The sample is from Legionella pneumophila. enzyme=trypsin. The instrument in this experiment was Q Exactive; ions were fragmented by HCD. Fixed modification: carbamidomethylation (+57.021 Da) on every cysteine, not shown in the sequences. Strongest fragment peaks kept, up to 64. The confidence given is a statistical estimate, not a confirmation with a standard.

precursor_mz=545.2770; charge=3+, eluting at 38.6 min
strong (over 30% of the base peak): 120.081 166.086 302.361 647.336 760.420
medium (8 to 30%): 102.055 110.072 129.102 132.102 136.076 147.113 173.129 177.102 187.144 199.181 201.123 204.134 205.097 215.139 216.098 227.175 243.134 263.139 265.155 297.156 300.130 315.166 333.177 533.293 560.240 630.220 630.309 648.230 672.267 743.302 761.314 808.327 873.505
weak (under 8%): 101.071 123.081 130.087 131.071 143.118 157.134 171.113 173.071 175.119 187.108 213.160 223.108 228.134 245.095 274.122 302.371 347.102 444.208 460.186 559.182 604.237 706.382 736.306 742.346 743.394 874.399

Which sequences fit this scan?
ICGEETALLNSIEGK (prob. 99%)

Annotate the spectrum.
102.055  E immonium
129.102  y1-H2O
130.087  y1-NH3
147.113  y1
187.108  y2-NH3
204.134  y2
274.122  b2
315.166  y3-H2O
333.177  y3
347.102  int. CGE
444.208  int. NSIE
460.186  b4
533.293  y5
630.309  y6-NH3
647.336  y6
672.267  b6-H2O
743.302  b7-H2O
743.394  y7-NH3
760.420  y7
761.314  b7
873.505  y8
874.399  b8

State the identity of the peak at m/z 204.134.
m/z 204.134 is assigned as y2, that is, the last 2 residues (GK), charge 1+.

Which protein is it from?
NADH-quinone oxidoreductase subunit F (nuoF, A0AAN5PGK9), residues 176 to 190; it is shared, with other genes numbering 1.